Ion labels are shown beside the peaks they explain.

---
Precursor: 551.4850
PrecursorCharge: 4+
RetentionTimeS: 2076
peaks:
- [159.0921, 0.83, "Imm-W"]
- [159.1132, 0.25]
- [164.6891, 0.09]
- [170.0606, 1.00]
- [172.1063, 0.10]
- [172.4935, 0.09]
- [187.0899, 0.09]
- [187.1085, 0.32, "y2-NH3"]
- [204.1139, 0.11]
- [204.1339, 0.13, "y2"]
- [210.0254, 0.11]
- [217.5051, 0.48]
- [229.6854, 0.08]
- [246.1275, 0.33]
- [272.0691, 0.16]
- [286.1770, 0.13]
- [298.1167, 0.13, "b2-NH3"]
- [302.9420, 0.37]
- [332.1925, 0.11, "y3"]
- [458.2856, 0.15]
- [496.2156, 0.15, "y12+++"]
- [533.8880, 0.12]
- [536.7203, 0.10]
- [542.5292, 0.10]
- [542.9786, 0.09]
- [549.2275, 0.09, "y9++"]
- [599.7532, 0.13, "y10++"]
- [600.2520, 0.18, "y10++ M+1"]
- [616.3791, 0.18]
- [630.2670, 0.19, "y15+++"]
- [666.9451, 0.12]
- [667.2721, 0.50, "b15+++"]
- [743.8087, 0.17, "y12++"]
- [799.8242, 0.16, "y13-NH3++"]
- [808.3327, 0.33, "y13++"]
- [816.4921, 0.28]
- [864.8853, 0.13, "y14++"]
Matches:
1. WQC(+57.02)IEC(+57.02)KTC(+57.02)SSC(+57.02)RDQGK - 99%
Molecular formula: C86H139N29O31S4
Precursor mass error: +1.6 ppm
Cleavages seen: 8 of 16
Protein match: Histone acetyltransferase KAT6A (KAT6A, Q92794)
Protein's organism: Homo sapiens
Order taken from the database: W1-Q2, C6-K7, C9-D14, G16-K17

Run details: Derived from Homo sapiens. Sample details: strain: HEK293; material: cells; extract: FLAG immunoprecipitation. The digesting enzyme was trypsin. Run on Q Exactive HF, fragmented with HCD.